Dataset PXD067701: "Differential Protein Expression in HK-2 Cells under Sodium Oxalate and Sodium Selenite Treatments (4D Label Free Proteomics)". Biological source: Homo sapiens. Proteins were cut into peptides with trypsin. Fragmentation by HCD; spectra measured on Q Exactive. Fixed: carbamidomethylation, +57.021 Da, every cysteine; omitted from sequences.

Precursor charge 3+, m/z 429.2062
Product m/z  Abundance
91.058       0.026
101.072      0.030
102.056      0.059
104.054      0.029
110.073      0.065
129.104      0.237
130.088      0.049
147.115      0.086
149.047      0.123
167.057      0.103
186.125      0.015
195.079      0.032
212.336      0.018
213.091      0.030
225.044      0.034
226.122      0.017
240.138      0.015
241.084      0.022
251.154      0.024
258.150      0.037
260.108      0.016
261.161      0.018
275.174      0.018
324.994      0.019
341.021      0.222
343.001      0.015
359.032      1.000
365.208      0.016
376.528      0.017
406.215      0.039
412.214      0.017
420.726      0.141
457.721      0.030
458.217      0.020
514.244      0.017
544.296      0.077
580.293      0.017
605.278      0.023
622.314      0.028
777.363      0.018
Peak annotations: 147.115 is y1 +K; 275.174 is y2 +Q; 406.215 is y3 +M; 777.363 is y6 +NQE; 129.104 is y1-H2O; 130.088 is y1-NH3; 258.150 is y2-NH3; 241.084 is b2-H2O; 605.278 is b5-H2O; 102.056 is a1; 101.072 is imm. Q; 104.054 is imm. M; 110.073 is imm. H
Possible sequences:
1. EELHNQEMQK [0.95]
Precursor mass error: +15.5 ppm
Protein match: Splicing factor, proline- and glutamine-rich (SFPQ, P23246)
Protein's organism: Homo sapiens
Measured neutral mass: 1284.597 Da
Termini: one end was not made by the enzyme